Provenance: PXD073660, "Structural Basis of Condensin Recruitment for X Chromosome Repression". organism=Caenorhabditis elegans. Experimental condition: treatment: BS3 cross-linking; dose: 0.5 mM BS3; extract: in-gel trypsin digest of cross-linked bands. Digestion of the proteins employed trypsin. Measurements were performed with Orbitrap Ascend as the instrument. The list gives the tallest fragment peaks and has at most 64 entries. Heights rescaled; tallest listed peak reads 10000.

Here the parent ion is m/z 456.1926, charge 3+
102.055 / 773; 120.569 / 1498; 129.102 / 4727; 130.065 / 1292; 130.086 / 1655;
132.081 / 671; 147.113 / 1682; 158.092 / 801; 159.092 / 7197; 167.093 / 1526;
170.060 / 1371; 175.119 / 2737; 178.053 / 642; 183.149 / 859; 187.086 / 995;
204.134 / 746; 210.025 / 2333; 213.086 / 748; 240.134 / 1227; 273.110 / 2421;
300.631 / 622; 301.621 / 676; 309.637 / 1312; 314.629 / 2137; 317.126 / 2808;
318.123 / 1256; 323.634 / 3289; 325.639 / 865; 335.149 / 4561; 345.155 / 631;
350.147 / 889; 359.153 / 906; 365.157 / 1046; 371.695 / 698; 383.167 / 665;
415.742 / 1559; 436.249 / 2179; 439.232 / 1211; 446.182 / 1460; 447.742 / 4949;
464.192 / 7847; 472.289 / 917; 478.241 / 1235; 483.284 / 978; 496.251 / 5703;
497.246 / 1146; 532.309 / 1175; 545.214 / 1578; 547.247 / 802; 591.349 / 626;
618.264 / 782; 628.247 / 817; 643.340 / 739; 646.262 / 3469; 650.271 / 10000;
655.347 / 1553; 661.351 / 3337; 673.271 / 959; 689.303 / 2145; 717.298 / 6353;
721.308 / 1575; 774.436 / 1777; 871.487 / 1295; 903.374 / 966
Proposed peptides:
  (+26.02)-SC(+57.02)RDTAWEC(+57.02)R - 85%
Modifications: an acetaldehyde adduct on the N-terminus, carbamidomethylation on C2 and carbamidomethylation on C9
Calculated monoisotopic mass: 1365.5554 Da
Cleavages seen: 7 of 9
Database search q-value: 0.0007
Protein: Condensin complex subunit capg-1 (capg-1, G5EFJ4)
Protein positions: 282-291
Ion assignments:
102.055 / 773 = imm E; 120.569 / 1498 = ?; 129.102 / 4727 = ?; 130.065 / 1292 = ?; 130.086 / 1655 = ?;
132.081 / 671 = ?; 147.113 / 1682 = ?; 158.092 / 801 = y1-NH3; 159.092 / 7197 = imm W; 167.093 / 1526 = ?;
170.060 / 1371 = ?; 175.119 / 2737 = y1; 178.053 / 642 = ?; 183.149 / 859 = ?; 187.086 / 995 = ?;
204.134 / 746 = ?; 210.025 / 2333 = ?; 213.086 / 748 = ?; 240.134 / 1227 = ?; 273.110 / 2421 = b4²⁺;
300.631 / 622 = ?; 301.621 / 676 = ?; 309.637 / 1312 = ?; 314.629 / 2137 = b5-H2O²⁺; 317.126 / 2808 = y4-NH3²⁺;
318.123 / 1256 = y2-NH3; 323.634 / 3289 = b5²⁺; 325.639 / 865 = y4²⁺; 335.149 / 4561 = y2; 345.155 / 631 = ?;
350.147 / 889 = b6-H2O²⁺; 359.153 / 906 = b6²⁺; 365.157 / 1046 = ?; 371.695 / 698 = ?; 383.167 / 665 = ?;
415.742 / 1559 = ?; 436.249 / 2179 = ?; 439.232 / 1211 = ?; 446.182 / 1460 = y3-H2O; 447.742 / 4949 = ?;
464.192 / 7847 = y3; 472.289 / 917 = ?; 478.241 / 1235 = ?; 483.284 / 978 = ?; 496.251 / 5703 = ?;
497.246 / 1146 = ?; 532.309 / 1175 = ?; 545.214 / 1578 = b4; 547.247 / 802 = y8²⁺; 591.349 / 626 = ?;
618.264 / 782 = a5; 628.247 / 817 = b5-H2O; 643.340 / 739 = ?; 646.262 / 3469 = b5; 650.271 / 10000 = y4;
655.347 / 1553 = ?; 661.351 / 3337 = ?; 673.271 / 959 = ?; 689.303 / 2145 = a6; 717.298 / 6353 = b6;
721.308 / 1575 = y5; 774.436 / 1777 = ?; 871.487 / 1295 = ?; 903.374 / 966 = b7